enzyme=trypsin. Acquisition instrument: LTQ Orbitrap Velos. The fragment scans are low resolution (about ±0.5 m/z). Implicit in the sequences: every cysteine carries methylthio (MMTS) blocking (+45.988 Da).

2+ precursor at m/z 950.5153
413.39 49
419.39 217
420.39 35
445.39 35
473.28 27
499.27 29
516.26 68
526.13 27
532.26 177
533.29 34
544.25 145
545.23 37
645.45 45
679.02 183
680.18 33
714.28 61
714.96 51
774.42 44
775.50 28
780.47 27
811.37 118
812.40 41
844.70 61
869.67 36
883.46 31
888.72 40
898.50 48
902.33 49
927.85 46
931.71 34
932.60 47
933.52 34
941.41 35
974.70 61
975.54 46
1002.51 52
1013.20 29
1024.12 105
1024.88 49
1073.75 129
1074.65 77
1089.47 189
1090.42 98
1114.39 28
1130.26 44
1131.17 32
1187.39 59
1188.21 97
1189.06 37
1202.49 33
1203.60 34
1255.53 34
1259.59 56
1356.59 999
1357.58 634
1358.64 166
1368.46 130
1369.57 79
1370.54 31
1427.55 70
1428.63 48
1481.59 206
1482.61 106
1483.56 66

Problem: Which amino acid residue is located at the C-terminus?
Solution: Arginine (R)

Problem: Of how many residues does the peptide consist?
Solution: Residue count: 17.

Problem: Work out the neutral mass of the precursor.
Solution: Applying (m/z − 1.00728) × 2 yields 1899.016 Da.

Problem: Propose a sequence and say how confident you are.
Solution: VLEMAPGLSDLEILPFR, probability 0.99

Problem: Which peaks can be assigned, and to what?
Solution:
1356.59 y(12)
1357.58 y(12) 13C
419.39 y(3)
1481.59 b(14)
1089.47 y(9)
679.02 y(12)²⁺
532.26 y(4)
544.25 b(5)
1368.46 b(13)
811.37 b(8)
1482.61 b(14) 13C
1090.42 y(9) 13C
1369.57 b(13) 13C
1427.55 y(13)
516.26 a(5)
714.28 y(13)²⁺
1259.59 y(11)
1002.51 y(8)
898.50 b(9)
1428.63 y(13) 13C
645.45 y(5)
774.42 y(6)
812.40 b(8) 13C
420.39 y(3) 13C
941.41 p-H2O²⁺
533.29 y(4) 13C
1255.53 b(12)
1202.49 y(10)
775.50 y(6) 13C
473.28 b(4)
526.13 b(5)-H2O

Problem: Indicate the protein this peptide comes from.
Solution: Uncharacterized protein (BEMITA_LOCUS6590, A0A9P0AAR9), residues 544 to 560.

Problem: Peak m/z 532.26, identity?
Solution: The annotation at m/z 532.26 is y(4), which stands for the last 4 residues (LPFR), charge 1+.

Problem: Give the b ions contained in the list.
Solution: b4, b5, b8, b9, b12, b13 and b14.

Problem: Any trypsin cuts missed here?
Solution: Zero missed sites.